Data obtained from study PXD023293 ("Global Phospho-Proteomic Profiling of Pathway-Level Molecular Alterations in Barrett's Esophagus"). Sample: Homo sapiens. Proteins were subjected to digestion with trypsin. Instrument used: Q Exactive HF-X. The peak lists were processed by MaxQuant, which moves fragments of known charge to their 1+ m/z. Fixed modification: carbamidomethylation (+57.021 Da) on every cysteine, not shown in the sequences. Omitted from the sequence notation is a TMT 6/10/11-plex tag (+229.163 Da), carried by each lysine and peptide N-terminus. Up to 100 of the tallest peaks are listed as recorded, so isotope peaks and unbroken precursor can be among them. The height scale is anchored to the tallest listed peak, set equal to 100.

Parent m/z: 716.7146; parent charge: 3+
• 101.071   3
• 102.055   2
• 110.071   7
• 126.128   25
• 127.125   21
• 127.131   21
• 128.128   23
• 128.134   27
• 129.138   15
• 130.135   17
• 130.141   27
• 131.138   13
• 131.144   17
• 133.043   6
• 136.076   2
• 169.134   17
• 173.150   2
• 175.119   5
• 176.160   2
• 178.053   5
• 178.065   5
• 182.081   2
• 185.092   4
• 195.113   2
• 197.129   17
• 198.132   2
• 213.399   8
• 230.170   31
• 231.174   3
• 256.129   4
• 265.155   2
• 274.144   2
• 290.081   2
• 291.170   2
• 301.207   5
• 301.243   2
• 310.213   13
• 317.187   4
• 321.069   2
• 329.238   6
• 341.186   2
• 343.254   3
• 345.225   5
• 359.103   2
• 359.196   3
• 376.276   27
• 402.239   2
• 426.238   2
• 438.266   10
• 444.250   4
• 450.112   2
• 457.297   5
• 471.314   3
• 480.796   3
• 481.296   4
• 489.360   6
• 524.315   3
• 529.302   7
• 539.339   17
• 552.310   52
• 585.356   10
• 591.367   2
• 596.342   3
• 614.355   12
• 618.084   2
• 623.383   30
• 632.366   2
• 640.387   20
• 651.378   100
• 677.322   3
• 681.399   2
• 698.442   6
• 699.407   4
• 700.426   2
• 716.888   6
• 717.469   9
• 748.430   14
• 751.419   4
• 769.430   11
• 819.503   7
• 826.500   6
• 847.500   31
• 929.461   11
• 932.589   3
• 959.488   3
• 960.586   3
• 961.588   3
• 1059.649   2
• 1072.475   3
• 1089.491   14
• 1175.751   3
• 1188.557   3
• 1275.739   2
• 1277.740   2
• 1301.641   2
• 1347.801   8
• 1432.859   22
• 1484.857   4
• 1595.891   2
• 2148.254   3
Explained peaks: 102.055 [imm E] | 110.071 [imm H] | 126.128 [reporter ion] | 127.125 [reporter ion] | 127.131 [reporter ion] | 128.128 [reporter ion] | 128.134 [reporter ion] | 129.138 [reporter ion] | 130.135 [reporter ion] | 130.141 [reporter ion] | 131.138 [reporter ion] | 131.144 [reporter ion] | 133.043 [imm C(cam)] | 136.076 [imm Y] | 169.134 [internal VP-CO] | 197.129 [internal VP] | 198.132 [internal VP iso1] | 230.170 [intact tag] | 231.174 [intact tag iso1] | 290.081 [internal CE] | 301.207 [b1] | 310.213 [internal PVL] | 317.187 [b4-H2O²⁺] | 321.069 [internal CC] | 376.276 [y1] | 438.266 [b2] | 450.112 [internal CCE] | 480.796 [b7²⁺] | 481.296 [b7²⁺ iso1] | 524.315 [a3] | 539.339 [y2] | 552.310 [b3] | 623.383 [a4] | 640.387 [y3] | 651.378 [b4] | 748.430 [b5] | 751.419 [y4-H2O] | 769.430 [y4] | 819.503 [a6] | 847.500 [b6] | 929.461 [y5] | 932.589 [a7] | 960.586 [b7] | 961.588 [b7 iso1] | 1059.649 [b8] | 1089.491 [y6] | 1188.557 [y7] | 1301.641 [y8]
Best hit: AHNVPVLVCCETYK, 99%
Molecular formula: C89[13C]8H156N22[15N]2O26S2; Calculated monoisotopic mass: 2147.1273 Da; Matched intensity: 76%; Bonds covered: 13 of 13; Neutral mass: 2147.122 Da; Residues whose order the peaks leave open: none